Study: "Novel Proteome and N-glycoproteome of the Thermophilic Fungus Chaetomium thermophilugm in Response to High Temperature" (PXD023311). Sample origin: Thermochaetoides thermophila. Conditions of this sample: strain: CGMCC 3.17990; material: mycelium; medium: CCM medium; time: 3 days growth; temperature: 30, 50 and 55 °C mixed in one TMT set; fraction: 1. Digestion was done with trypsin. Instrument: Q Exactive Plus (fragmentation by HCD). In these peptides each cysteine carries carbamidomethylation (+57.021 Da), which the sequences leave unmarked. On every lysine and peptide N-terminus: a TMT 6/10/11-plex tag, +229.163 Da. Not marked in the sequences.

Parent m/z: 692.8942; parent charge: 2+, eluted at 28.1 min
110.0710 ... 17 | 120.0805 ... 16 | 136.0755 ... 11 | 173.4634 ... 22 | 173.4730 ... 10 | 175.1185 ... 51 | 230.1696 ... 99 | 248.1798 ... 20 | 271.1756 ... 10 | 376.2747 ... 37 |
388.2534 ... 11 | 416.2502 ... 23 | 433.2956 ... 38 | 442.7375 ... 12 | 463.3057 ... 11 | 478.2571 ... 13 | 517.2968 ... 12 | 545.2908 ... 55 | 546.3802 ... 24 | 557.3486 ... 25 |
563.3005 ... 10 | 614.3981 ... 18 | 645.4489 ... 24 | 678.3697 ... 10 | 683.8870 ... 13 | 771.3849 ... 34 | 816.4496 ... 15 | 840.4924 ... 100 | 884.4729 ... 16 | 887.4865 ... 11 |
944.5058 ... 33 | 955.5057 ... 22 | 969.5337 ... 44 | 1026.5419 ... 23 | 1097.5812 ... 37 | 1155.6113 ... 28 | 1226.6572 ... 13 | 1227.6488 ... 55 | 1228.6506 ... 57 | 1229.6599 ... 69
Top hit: WEPELAAAIR (prob. 0.99)
Modifications: only the fixed ones; Chemical formula: C61[13C]4H102N15[15N]O17; Calculated monoisotopic mass: 1383.7713 Da; Precursor error: +1.8 ppm; Backbone bonds with an ion: 8 of 9; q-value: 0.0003; Species: Chaetomium thermophilum; Stretches of unproven order: P3-E4
Peak identities:
175.1185	y1
230.1696	tag ion
271.1756	y2-17
388.2534	a1
416.2502	b1
517.2968	a2
545.2908	b2
614.3981	y6
683.8870	precursor-18^2
771.3849	b4
840.4924	y8
884.4729	b5
955.5057	b6
969.5337	y9
1026.5419	b7
1097.5812	b8